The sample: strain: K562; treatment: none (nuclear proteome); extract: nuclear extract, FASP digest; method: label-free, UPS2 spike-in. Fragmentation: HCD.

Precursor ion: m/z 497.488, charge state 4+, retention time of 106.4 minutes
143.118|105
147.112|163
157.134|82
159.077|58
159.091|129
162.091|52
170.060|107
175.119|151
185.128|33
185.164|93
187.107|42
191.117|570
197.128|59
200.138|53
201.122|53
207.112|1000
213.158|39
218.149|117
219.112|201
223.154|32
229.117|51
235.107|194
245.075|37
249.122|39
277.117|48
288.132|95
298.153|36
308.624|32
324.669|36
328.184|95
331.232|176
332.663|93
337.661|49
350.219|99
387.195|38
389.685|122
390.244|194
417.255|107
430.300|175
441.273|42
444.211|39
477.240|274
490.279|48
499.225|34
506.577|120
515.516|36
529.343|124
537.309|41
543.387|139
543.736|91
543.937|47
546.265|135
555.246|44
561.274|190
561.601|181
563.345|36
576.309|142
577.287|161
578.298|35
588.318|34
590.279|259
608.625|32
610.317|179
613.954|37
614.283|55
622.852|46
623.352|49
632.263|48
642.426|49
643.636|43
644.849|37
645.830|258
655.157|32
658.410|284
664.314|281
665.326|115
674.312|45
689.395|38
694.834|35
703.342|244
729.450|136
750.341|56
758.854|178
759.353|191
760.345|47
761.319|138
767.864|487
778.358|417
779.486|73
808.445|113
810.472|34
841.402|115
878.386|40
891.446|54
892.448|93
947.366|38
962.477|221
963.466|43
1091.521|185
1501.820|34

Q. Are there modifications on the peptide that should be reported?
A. Yes. Mods: carbamidomethylation on C14.

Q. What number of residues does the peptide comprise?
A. It has 17 residues.

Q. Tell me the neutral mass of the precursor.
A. Result 1985.923 Da; calc: (m/z − 1.00728) × 4.

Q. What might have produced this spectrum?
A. FASFEDAKEALNSC[+57.0215]NKR
ID confidence: 0.99

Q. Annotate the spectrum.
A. 175.119 [y1] | 417.255 [y3] | 577.287 [y4] | 664.314 [y5] | 332.663 [y5++] | 778.358 [y6] | 389.685 [y6++] | 891.446 [y7] | 962.477 [y8] | 1091.521 [y9] | 546.265 [y9++] | 610.317 [y10++] | 645.830 [y11++] | 703.342 [y12++] | 767.864 [y13++] | 841.402 [y14++] | 561.274 [y14+++] | 590.279 [y15+++] | 613.954 [y16+++] | 219.112 [b2] | 760.345 [y6-H2O] | 694.834 [y12-NH3++] | 758.854 [y13-H2O++] | 759.353 [y13-NH3++] | 288.132 [b3-H2O] | 191.117 [a2] | 157.134 [int(AL-CO)] | 159.077 [int(AS)] | 185.128 [int(AL)] | 200.138 [int(AK)] | 207.112 [int(SF-CO)] | 235.107 [int(SF)] | 245.075 [int(ED)] | 249.122 [int(FE-CO)] | 277.117 [int(FE)] | 614.283 [y16+++ iso1]

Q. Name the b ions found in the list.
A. b2.

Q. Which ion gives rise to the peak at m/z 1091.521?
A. Identity of m/z 1091.521: y9 - the last 9 residues (EALNSCNKR), charge 1+.

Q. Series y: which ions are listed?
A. y1, y3, y4, y5, y6, y7, y8, y9, y10, y11, y12, y13, y14, y15 and y16.

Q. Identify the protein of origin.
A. Nucleolin (NCL, P19338), residues 530 to 546.